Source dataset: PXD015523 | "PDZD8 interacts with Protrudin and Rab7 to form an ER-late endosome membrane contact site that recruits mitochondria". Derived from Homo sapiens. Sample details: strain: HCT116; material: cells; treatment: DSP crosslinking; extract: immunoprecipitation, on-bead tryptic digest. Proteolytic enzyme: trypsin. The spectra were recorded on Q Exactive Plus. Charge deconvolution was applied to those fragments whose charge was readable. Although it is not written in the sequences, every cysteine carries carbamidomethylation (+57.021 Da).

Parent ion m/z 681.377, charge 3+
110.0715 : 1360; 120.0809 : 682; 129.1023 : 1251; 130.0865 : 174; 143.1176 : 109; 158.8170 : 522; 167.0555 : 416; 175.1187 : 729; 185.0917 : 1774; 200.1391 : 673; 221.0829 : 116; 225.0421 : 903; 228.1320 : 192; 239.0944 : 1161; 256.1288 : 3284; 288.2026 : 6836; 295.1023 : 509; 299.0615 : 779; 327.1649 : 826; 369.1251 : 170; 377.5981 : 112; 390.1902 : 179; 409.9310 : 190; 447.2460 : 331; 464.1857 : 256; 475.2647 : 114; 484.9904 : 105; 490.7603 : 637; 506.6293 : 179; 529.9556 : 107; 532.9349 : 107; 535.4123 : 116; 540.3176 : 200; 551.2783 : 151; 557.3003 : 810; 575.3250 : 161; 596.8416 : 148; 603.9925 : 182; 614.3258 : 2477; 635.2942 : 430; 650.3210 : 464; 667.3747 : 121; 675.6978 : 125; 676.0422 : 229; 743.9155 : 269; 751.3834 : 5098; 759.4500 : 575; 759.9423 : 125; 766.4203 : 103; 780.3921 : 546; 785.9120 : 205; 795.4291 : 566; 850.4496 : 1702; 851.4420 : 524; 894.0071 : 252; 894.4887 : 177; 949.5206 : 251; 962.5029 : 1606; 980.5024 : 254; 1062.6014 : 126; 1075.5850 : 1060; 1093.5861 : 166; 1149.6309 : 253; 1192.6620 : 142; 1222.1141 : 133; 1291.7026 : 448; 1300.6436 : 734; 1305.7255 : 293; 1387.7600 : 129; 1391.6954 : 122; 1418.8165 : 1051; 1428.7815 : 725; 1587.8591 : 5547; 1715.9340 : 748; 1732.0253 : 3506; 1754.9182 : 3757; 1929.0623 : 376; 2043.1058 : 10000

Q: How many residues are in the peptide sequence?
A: Residues: 20.

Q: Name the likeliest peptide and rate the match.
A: (+42.01)-AAAAKPNNLSLVVHGPGDLR
Conf.: confident

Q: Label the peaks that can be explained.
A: 110.0715 imm H, 175.1187 y(1), 185.0917 b(2), 200.1391 int AK, 228.1320 b(5)++, 256.1288 b(3), 288.2026 y(2), 327.1649 b(4), 447.2460 b(9)++, 475.2647 y(9)++, 490.7603 b(10)++, 557.3003 y(5), 575.3250 y(11)++, 596.8416 b(12)++, 614.3258 y(6), 675.6978 precursor-NH3+++, 751.3834 y(7), 780.3921 b(8), 785.9120 y(15)-NH3++, 850.4496 y(8), 894.0071 y(17)++, 949.5206 y(9), 962.5029 b(10)-H2O, 980.5024 b(10), 1062.6014 y(10), 1075.5850 b(11)-H2O, 1093.5861 b(11), 1149.6309 y(11), 1192.6620 b(12), 1428.7815 b(14), 1587.8591 y(15), 1715.9340 y(16), 1754.9182 b(18), 1929.0623 y(19)

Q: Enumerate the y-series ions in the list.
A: y1, y2, y5, y6, y7, y8, y9, y10, y11, y15, y16, y17 and y19.

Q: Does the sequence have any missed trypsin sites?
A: Missed cleavages: none.